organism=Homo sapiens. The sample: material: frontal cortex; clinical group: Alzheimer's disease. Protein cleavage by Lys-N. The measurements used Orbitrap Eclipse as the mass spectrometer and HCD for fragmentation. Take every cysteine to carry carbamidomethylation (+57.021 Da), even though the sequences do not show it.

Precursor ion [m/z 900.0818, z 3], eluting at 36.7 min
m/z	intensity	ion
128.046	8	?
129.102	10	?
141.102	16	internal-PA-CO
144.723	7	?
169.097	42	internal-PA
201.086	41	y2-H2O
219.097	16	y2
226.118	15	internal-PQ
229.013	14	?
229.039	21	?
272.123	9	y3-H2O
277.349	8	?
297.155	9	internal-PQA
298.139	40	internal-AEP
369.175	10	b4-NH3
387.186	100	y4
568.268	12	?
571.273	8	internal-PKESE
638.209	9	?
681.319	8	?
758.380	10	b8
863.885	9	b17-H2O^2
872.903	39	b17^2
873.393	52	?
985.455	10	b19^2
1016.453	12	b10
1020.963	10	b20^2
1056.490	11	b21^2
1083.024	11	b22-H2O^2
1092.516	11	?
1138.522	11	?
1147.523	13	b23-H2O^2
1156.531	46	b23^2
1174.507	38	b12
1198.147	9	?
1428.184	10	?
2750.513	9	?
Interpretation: KAEGAATEEEGTPKESEPQAAAEPAEA - 90%
Formula: C111H176N30O48
Calculated monoisotopic mass: 2697.2253 Da
Cleavages seen: 9 of 26
Neutral mass: 2697.224 Da